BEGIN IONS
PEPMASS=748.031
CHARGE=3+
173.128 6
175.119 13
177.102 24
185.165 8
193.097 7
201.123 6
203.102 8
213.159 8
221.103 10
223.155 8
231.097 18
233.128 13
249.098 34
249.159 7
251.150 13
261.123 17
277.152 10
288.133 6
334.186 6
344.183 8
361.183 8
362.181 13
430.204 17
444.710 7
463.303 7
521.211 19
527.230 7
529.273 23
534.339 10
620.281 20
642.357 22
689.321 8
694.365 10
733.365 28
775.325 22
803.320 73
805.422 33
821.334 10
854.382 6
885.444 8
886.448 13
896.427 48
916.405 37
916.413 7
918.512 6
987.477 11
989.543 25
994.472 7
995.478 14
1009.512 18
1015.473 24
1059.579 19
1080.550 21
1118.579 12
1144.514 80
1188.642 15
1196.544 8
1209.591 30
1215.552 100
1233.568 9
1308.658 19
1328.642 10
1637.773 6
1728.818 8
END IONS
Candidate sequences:
1. QHLC[Trioxidation]GPHLVEALYLVC[Carbamidomethyl]GER (favoured, 80%)
Neutral mass: 2241.071 Da
Peak assignments: 175.119 -> y1, 361.183 -> y3, 521.211 -> y4, 620.281 -> y5, 733.365 -> y6, 896.427 -> y7, 1009.512 -> y8, 1080.550 -> y9, 1209.591 -> y10, 1308.658 -> y11, 821.334 -> b7, 1233.568 -> b11, 249.098 -> b2-NH3, 362.181 -> b3-NH3, 803.320 -> b7-H2O, 916.413 -> b8-H2O, 1015.473 -> b9-H2O, 1144.514 -> b10-H2O, 1215.552 -> b11-H2O, 1328.642 -> b12-H2O, 185.165 -> LV-CO internal, 213.159 -> LV internal, 223.155 -> HL-CO internal, 249.159 -> LY-CO internal, 251.150 -> HL internal, 277.152 -> LY internal

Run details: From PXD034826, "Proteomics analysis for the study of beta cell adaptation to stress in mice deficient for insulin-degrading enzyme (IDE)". Origin (species): Mus musculus. Sample details: strain: NOD; material: pancreatic islets. Proteolysis was carried out with trypsin. The mass spectrometer used for acquisition was timsTOF. Note that fragments of known charge are reported as if singly charged.